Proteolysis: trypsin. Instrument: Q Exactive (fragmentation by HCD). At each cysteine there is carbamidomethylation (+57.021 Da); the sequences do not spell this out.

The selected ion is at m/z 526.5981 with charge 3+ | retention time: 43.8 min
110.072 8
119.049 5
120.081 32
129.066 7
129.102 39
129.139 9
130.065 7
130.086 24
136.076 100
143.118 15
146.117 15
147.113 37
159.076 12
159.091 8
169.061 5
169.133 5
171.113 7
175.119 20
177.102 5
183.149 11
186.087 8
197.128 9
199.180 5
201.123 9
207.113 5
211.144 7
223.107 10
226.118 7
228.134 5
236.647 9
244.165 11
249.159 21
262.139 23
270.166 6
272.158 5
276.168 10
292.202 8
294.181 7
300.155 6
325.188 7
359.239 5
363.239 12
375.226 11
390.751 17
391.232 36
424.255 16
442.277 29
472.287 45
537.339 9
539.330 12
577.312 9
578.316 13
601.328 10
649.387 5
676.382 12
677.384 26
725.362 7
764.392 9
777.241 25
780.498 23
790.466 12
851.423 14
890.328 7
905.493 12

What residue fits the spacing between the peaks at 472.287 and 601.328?
The residue mass of glutamate (E) is 129.043, which matches the gap of 129.041.

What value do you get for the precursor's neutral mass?
Result 1576.772 Da; calc: (m/z − 1.00728) × 3.

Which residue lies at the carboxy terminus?
R, arginine.

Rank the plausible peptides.
- GQEDAILSYEPVTR (almost certain, 99%)

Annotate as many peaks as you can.
175.12 y1 | 276.17 y2 | 472.29 y4 | 236.65 y4++ | 601.33 y5 | 764.39 y6 | 851.42 y7 | 186.09 b2 | 228.13 y4-NH3++ | 169.06 b2-NH3 | 300.16 int. DAI | 136.08 imm(Y)

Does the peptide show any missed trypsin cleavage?
None.

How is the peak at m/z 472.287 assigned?
m/z 472.287: y4, the last 4 residues (PVTR), charge 1+.

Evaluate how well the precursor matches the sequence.
Since the calculated m/z is 526.5984, the error works out to -0.5 ppm.